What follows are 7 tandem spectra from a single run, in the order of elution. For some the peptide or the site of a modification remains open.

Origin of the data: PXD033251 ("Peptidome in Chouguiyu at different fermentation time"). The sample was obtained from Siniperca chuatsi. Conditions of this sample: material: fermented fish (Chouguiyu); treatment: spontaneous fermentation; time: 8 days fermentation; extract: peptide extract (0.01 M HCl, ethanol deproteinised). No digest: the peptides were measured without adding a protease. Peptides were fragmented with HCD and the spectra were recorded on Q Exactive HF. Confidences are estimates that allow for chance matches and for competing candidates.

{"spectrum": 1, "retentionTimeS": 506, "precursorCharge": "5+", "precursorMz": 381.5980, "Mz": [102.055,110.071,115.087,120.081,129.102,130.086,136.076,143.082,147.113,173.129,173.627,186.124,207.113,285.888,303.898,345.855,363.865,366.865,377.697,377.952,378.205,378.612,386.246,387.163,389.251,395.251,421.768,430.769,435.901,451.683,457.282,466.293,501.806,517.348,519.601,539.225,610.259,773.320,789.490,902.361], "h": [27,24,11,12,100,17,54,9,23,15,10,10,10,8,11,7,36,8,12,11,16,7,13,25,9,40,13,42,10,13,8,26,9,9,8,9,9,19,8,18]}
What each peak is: 129.102 [y1-H2O], 136.076 [immonium Y], 430.769 [y9++], 395.251 [y8++], 102.055 [immonium E], 466.293 [y10++], 387.163 [b8++], 110.071 [immonium H], 147.113 [y1], 773.320 [b8], 902.361 [b9], 130.086 [y1-NH3], 386.246 [y8-H2O++], 421.768 [y9-H2O++], 451.683 [b9++], 115.087 [int AA-CO], 207.113 [a2], 186.124 [int GK], 143.082 [int AA], 501.806 [y11++], 389.251 [y4], 517.348 [y5], 457.282 [y10-H2O++], 789.490 [y8]
Peptide: YASHGAADEAAASGKKGGKK
ID confidence: 0.90
Other possibilities: none in contention
Bond coverage: 8 of 19 | Residues whose order the peaks leave open: Y1-D8, S13-K15, G17-K19

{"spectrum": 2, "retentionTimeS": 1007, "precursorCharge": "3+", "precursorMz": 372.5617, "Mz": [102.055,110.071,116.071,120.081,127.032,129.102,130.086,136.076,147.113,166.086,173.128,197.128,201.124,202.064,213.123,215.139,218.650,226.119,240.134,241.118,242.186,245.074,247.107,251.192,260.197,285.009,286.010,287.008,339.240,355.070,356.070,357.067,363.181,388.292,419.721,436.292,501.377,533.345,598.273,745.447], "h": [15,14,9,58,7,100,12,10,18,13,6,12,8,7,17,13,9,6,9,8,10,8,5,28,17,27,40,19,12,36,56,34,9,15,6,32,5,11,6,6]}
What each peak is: 129.102 [y1-H2O], 251.192 [y4++], 147.113 [y1], 260.197 [y2], 388.292 [y3], 102.055 [immonium E], 130.086 [y1-NH3], 242.186 [y2-H2O], 240.134 [b2-H2O], 241.118 [b2-NH3], 598.273 [b5-NH3], 745.447 [y6], 501.377 [y4]
Peptide: KEIEDLKIK
ID confidence: 0.99
Other possibilities: none in contention
Bond coverage: 5 of 8 | Protein match: Troponin I (B9VJM2) | Residues whose order the peaks leave open: K1-I3, E4-D5

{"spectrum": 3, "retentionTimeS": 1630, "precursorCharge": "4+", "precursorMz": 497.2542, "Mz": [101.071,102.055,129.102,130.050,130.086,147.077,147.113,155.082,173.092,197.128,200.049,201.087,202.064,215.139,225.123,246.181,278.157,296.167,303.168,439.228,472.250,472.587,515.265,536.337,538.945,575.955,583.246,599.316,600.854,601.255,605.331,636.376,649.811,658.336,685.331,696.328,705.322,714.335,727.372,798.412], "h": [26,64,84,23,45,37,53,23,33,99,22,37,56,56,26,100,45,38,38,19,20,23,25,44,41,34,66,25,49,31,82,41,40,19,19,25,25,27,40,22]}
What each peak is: 246.181 [y2], 129.102 [y1-H2O], 102.055 [a1], 215.139 [a2], 147.113 [y1], 130.086 [y1-NH3], 538.945 [y15+++], 225.123 [b2-H2O], 101.071 [immonium Q], 515.265 [y14+++], 472.587 [y13+++ isotope], 472.250 [y13+++], 658.336 [y12++], 439.228 [y12+++]
Peptide: ELEAEVDAEQRRGADAVK
ID confidence: 0.90
Other possibilities: none in contention
Bond coverage: 6 of 17 | Residues whose order the peaks leave open: E1-E3, D7-A16

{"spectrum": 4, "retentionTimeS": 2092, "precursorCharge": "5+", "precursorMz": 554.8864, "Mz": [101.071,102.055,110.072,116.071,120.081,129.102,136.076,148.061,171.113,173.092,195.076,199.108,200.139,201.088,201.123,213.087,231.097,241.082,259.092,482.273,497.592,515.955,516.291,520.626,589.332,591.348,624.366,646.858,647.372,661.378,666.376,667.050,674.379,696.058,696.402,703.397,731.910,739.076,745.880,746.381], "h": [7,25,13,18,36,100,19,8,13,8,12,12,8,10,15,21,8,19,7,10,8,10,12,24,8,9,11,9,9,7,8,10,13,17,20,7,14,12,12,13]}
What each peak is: 120.081 [immonium F], 102.055 [immonium E], 136.076 [immonium Y], 110.072 [immonium H], 746.381 [y13++ isotope], 745.880 [y13++], 497.592 [y13+++]
Peptide: KLNYKVEEEFPDLSKHNNHMAKV
ID confidence: 0.60
Other possibilities: none in contention

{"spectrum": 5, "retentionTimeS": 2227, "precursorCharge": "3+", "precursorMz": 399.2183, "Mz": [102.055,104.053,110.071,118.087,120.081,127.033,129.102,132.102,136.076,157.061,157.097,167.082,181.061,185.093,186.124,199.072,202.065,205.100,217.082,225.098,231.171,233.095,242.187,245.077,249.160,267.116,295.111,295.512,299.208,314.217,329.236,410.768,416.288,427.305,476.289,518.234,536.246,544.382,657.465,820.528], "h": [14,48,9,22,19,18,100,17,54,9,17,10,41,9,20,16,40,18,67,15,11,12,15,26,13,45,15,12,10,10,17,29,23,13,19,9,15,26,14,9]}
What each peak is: 217.082 [a2], 136.076 [immonium Y], 104.053 [immonium M], 267.116 [int MY-CO], 410.768 [y7++], 245.077 [b2], 544.382 [y5], 416.288 [y4], 118.087 [y1], 186.124 [int KG], 476.289 [y8++], 329.236 [y6++], 242.187 [int LK], 295.111 [int MY], 102.055 [immonium E], 657.465 [y6], 427.305 [int LKGK], 231.171 [y2], 314.217 [int KGK], 299.208 [int LKG], 820.528 [y7]
Peptide: DEMYLKGKLV
ID confidence: 0.99
Other possibilities: none in contention
Bond coverage: 7 of 9 | Residues whose order the peaks leave open: D1-E2, G7-K8

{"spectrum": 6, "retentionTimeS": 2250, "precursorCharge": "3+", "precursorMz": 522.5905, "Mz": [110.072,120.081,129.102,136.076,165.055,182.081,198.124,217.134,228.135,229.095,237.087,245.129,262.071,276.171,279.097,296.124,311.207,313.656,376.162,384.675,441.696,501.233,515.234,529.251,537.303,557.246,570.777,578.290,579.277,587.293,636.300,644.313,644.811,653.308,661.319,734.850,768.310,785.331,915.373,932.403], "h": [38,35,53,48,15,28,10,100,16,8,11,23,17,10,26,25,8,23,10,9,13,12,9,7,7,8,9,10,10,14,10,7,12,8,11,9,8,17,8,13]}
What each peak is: 217.134 [a2], 136.076 [immonium Y], 110.072 [immonium H], 120.081 [immonium F], 182.081 [y1], 279.097 [y2-NH3], 296.124 [y2], 245.129 [b2], 228.135 [int LN], 441.696 [b8++], 661.319 [y11++], 579.277 [b10++], 376.162 [b7-NH3++], 276.171 [int FK], 515.234 [b9++], 734.850 [y12++], 384.675 [b7++], 229.095 [int NN], 537.303 [y4]
Peptide: PFGNTHNNFKLNY
ID confidence: 0.99
Other possibilities: none in contention
Bond coverage: 8 of 12 | Protein match: creatine kinase (C7ASM1) | Residues whose order the peaks leave open: G3-N7

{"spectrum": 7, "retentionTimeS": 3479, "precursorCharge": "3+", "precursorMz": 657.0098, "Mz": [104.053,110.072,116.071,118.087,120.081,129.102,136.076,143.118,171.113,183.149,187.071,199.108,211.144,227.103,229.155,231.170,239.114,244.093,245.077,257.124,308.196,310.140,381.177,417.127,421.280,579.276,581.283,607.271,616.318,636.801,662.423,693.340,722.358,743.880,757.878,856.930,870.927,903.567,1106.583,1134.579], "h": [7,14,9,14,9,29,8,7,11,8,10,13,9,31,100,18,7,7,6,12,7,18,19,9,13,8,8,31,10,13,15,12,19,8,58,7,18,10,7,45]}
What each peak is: 229.155 [y2], 870.927 [b17++], 636.801 [b12++], 199.108 [b2], 693.340 [b13++], 257.124 [int AAN], 171.113 [a2], 211.144 [y2-H2O], 104.053 [immonium M]
Peptide: TPGKMQGSLEDQIVAANPL
ID confidence: 0.60
Other possibilities: none in contention